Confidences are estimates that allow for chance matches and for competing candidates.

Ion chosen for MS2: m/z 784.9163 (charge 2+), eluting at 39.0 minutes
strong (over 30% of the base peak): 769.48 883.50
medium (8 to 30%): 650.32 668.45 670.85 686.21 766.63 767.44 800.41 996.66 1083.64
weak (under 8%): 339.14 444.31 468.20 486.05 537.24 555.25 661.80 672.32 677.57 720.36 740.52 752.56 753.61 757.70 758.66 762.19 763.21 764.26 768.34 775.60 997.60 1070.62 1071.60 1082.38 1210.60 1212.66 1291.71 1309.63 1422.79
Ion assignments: b3-H2O at 339.14; b4-H2O at 468.20; b5-H2O at 555.25; b6-H2O at 668.45; y12^2 at 670.85; y6 at 672.32; b6 at 686.21; y13^2 at 720.36; y7-NH3 at 752.56; y7 at 769.48; b7 at 800.41; y8 at 883.50; y9 at 996.66; y9 isotope at 997.60; y10 at 1083.64; b11 at 1210.60; y11 at 1212.66; b12-H2O at 1291.71; b12 at 1309.63
Peptide candidates: {"EVQESLNPGQQVIK": "99%"}
Elemental formula: C67H113N19O24
Precursor mass error: -1.6 ppm
Intensity explained: 67%
Bond coverage: 10 of 13
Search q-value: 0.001
Residues whose order the peaks leave open: G9-Q11, I13-K14

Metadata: The protease used was trypsin. The mass spectrometer used was LTQ Orbitrap Velos, with CID as the fragmentation method. Fragment masses are of low resolution, good to about 0.5 m/z.